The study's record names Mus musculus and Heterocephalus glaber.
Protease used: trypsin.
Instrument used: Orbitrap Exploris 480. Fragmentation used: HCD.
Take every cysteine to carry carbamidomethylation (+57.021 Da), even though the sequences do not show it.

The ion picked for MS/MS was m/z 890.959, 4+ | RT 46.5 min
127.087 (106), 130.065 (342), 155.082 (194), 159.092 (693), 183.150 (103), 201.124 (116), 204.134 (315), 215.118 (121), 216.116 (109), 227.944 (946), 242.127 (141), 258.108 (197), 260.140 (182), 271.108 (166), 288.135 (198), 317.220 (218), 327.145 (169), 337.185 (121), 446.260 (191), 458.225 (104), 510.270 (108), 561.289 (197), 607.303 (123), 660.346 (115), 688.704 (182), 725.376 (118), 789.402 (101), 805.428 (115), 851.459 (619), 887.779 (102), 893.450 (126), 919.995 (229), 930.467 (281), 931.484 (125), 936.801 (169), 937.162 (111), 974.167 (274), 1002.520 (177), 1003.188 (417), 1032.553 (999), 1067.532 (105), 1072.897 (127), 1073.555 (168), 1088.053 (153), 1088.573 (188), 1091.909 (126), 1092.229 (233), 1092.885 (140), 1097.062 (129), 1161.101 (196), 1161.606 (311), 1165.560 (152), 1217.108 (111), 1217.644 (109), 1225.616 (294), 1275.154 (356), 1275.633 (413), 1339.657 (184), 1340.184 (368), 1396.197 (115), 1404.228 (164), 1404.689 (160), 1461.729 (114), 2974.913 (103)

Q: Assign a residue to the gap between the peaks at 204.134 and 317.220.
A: The separation is 113.086, consistent with leucine or isoleucine (L/I) at residue mass 113.084.

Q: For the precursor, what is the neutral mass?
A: Multiplying (m/z − 1.00728) by 4 gives a neutral mass of 3559.807 Da.

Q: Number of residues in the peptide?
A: Residue count: 32.

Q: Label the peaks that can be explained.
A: 204.134 is y2; 317.220 is y3; 446.260 is y4; 561.289 is y5; 660.346 is y6; 789.402 is y7; 1002.520 is y10; 1165.560 is y11; 851.459 is y16^2+; 919.995 is y17^2+; 1032.553 is y19^2+; 688.704 is y19^3+; 1161.101 is y21^2+; 1225.616 is y22^2+; 1275.154 is y23^2+; 1339.657 is y24^2+; 893.450 is y24^3+; 1072.897 is y29^3+; 1091.909 is y30^3+; 288.135 is b2; 930.467 is b16^2+; 215.118 is y4-17^2+; 1088.053 is y20-17^2+; 1217.108 is y22-17^2+; 327.145 is b3-18; 260.140 is a2; 127.087 is int. GP-28; 155.082 is int. GP; 201.124 is int. LS; 258.108 is int. QE; 458.225 is int. SLQE; 159.092 is W immonium; 1161.606 is y21^2+ isotope

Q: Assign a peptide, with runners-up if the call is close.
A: WTGPLSLQEVEEQPQHPLRVAYGGVEVDELGK
Confidence: almost certain, 99%

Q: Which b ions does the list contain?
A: b2 and b16.

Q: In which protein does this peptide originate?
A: Phosphatidylethanolamine-binding protein 1 (GW7_10183, G5AKT7, Heterocephalus glaber), residues 8 to 39; number of other genes with the same peptide: 1.